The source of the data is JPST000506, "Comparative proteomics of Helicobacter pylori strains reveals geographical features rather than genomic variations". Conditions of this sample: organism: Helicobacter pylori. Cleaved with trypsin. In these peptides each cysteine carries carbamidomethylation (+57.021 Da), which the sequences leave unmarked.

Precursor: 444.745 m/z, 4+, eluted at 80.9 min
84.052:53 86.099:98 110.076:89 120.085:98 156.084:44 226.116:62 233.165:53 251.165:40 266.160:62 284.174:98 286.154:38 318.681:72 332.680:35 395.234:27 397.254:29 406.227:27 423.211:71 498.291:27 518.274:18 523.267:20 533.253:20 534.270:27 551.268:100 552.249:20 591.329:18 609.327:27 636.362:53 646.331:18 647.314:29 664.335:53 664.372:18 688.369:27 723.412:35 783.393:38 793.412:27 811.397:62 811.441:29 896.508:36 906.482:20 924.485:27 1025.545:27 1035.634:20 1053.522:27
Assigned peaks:
ion	m/z
b4	551.27
Imm-L/I	86.10
y2	284.17
b3	423.21
PQ internal	226.12
y2-H2O	266.16
a5	636.36
b5	664.34
b2	286.15
a7	896.51
b5^2	332.68
y6	723.41
y3	397.25
b6	811.44
b5-NH3	647.31
b6^2	406.23
y4	498.29
y5-NH3	609.33
b6-H2O	793.41
b7	924.49
a8	1025.55
b8	1053.52
a4	523.27
b4-H2O	533.25
b7-H2O	906.48
b8-H2O^2	518.27
b5-H2O	646.33
Potential peptides:
1. ERHQLFLEPQTIHK: 99%
PTMs: none | Matched intensity: 61% | Cleavages seen: 10 of 13 | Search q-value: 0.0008 | Protein: tRNA uridine 5-carboxymethylaminomethyl modification enzyme MnmG (mnmG, P56138) | Location: 288-301 | Observed mass: 1774.951 Da